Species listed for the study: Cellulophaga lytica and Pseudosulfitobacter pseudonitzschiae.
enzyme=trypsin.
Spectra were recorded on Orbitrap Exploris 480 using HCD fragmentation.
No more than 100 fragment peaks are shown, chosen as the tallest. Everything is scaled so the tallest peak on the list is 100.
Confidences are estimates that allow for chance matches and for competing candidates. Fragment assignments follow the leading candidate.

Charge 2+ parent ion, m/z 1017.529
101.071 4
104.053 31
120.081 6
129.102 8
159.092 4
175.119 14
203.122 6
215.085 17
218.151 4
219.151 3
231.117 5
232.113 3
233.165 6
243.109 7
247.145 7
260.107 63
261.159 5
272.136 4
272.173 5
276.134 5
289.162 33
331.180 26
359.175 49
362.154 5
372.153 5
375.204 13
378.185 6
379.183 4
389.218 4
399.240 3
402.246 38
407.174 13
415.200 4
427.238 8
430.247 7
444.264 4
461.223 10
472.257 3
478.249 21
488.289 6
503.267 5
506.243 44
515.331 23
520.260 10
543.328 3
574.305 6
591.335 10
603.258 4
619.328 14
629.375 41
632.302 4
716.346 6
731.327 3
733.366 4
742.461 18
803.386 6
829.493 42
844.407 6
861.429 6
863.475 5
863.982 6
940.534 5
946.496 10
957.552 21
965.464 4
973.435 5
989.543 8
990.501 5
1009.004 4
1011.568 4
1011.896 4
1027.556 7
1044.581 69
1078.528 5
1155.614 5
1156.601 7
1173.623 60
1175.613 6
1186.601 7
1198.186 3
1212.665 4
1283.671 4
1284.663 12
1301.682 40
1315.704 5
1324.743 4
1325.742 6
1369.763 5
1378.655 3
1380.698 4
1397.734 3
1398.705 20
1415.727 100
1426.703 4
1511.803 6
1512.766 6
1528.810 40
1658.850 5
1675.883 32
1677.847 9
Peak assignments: a2 = 101.07, imm M = 104.05, imm F = 120.08, y1 = 175.12, internal-MV-CO = 203.12, internal-VF-CO = 219.15, internal-MV = 231.12, a3 = 232.11, internal-FI-CO = 233.17, internal-NQ = 243.11, internal-VF = 247.15, b3 = 260.11, internal-FI = 261.16, y2-NH3 = 272.14, y2 = 289.16, a4 = 331.18, b4 = 359.18, internal-NQE = 372.15, internal-FIN = 375.20, internal-MVF = 378.19, y3 = 402.25, a5 = 478.25, b5 = 506.24, y4 = 515.33, a6 = 591.34, b6 = 619.33, y5 = 629.38, b7-NH3 = 716.35, b7 = 733.37, y6 = 742.46, y7 = 829.49, b8-NH3 = 844.41, b8 = 861.43, y8 = 957.55, prec-NH3++ = 1009.00, y9-NH3 = 1027.56, y9 = 1044.58, y10-H2O = 1155.61, y10-NH3 = 1156.60, y10 = 1173.62, y11-H2O = 1283.67, y11-NH3 = 1284.66, y11 = 1301.68, y12-NH3 = 1398.71, y12 = 1415.73, y13 = 1528.81, y14-NH3 = 1658.85, y14 = 1675.88
Match: GAMVFINQESQSLNLLNR (very high)
Monoisotopic mass: 2033.0364 Da | Share of listed intensity explained: 77% | Cleavages seen: 15 of 17 | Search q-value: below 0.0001 | Organism: Cellulophaga lytica | Measured neutral mass: 2033.043 Da